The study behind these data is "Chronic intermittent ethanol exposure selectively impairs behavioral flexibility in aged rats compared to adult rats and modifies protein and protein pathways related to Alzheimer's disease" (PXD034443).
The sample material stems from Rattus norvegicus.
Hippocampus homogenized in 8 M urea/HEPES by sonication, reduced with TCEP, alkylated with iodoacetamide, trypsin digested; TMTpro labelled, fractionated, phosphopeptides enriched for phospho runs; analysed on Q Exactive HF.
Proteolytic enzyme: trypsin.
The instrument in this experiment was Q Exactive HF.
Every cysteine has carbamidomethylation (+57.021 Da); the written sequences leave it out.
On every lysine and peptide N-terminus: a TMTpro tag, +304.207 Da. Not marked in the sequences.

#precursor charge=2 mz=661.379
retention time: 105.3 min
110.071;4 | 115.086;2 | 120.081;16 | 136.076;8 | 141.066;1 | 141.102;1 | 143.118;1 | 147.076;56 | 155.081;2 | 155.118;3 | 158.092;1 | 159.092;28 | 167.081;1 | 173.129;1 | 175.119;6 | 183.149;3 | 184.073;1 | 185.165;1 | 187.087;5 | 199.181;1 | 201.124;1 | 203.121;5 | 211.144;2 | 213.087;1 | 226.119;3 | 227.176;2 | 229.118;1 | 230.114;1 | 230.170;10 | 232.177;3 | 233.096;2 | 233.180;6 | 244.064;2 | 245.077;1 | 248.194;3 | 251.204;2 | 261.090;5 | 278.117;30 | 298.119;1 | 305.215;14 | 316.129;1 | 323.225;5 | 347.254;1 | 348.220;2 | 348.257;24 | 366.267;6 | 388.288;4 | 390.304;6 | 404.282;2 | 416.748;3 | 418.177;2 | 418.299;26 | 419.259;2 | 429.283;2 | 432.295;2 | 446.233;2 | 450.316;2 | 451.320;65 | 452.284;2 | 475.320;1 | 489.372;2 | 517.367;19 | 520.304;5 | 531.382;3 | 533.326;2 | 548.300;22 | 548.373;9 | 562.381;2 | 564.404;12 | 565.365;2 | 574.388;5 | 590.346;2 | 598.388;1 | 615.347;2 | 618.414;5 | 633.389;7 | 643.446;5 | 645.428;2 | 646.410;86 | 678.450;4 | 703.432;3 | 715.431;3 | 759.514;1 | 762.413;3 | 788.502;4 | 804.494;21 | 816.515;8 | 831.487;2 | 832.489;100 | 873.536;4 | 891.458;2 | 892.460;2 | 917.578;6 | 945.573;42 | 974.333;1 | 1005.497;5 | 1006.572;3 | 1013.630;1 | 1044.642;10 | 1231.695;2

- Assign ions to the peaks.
  147.076,y1
159.092,immonium W
201.124,VE-28 internal
229.118,VE internal
261.090,y2-17
278.117,y2
298.119,EW-18 internal
305.215,intact tag
316.129,EW internal
390.304,a1
418.299,b1
489.372,a2
517.367,b2
618.414,a3
646.410,b3
804.494,a4
832.489,b4
917.578,a5
945.573,b5
1044.642,b6

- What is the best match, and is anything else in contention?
  LVEWIVMQ, probability 0.99

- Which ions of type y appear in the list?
  y1 and y2.

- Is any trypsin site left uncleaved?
  Count: 0.